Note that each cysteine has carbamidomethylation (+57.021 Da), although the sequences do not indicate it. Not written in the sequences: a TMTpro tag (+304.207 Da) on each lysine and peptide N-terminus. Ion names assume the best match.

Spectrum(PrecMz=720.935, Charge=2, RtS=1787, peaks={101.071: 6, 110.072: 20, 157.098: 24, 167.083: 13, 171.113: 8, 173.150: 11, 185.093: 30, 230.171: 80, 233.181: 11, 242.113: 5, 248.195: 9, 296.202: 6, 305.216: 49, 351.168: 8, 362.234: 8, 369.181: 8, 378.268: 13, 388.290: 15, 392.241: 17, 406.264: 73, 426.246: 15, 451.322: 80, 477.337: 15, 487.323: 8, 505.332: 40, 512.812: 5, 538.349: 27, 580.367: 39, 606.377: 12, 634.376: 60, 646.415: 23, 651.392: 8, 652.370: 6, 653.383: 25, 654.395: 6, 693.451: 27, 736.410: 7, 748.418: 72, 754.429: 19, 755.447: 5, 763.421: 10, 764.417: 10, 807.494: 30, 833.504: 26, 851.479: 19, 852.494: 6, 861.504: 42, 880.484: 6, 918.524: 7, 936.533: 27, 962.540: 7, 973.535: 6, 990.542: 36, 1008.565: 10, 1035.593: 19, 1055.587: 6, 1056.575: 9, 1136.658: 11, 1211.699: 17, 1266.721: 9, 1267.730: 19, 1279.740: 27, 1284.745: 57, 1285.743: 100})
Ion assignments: 305.216 = tag ion; 378.268 = a1+; 406.264 = b1+; 451.322 = y1+; 477.337 = a2+; 487.323 = b2-H2O+; 505.332 = b2+; 580.367 = y2+; 606.377 = a3+; 634.376 = b3+; 693.451 = y3+; 748.418 = b4+; 807.494 = y4+; 833.504 = a5+; 861.504 = b5+; 918.524 = y5-H2O+; 936.533 = y5+; 990.542 = b6+
Ranked matches:
  TVENLEK - 99%
PTMs: only the fixed ones; Calculated monoisotopic mass: 1439.8481 Da; Intensity explained: 46%; Backbone bonds with an ion: 6 of 6; Neutral mass: 1439.855 Da

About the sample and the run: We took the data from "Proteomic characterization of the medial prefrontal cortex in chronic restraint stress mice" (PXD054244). organism=Mus musculus. Sample details: material: medial prefrontal cortex. Enzyme: trypsin. Mass spectrometer: Orbitrap Fusion Lumos.